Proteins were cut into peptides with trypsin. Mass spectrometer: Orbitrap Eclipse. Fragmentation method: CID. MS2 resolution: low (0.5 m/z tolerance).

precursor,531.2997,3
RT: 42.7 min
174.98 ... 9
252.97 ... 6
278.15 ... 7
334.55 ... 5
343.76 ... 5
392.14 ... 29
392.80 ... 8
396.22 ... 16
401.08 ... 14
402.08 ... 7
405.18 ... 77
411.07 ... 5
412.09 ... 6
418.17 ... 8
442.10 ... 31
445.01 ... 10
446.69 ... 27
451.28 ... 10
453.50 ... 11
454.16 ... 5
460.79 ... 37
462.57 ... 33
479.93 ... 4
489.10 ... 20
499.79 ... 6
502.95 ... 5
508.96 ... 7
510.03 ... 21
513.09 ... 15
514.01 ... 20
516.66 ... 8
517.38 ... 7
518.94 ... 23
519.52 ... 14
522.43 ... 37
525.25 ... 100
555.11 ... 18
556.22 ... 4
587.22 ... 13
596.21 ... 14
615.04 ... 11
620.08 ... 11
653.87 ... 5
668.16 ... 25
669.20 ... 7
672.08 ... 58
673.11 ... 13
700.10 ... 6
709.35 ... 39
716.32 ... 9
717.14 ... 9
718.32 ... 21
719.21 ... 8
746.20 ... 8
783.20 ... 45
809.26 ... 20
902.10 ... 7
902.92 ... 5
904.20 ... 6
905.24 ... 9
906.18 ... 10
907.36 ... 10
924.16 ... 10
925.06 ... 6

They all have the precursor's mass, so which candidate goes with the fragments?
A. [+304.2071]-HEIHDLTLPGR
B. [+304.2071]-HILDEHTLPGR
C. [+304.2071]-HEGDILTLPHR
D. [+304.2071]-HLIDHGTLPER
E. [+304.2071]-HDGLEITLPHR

Option D, [+304.2071]-HLIDHGTLPER.

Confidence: 0.99
Explained peaks: 174.98: y1, 401.08: y3, 514.01: y4, 615.04: y5, 672.08: y6, 809.26: y7, 405.18: y7 2+, 924.16: y8, 462.57: y8 2+, 518.94: y9 2+, 442.10: b1, 555.11: b2, 278.15: b2 2+, 668.16: b3, 334.55: b3 2+, 783.20: b4, 392.14: b4 2+, 460.79: b5 2+, 489.10: b6 2+, 596.21: b8 2+, 709.35: b10 2+, 587.22: b8-H2O 2+, 525.25: precursor-H2O 3+, 556.22: b2 isotope, 669.20: b3 isotope, 673.11: y6 isotope, 925.06: y8 isotope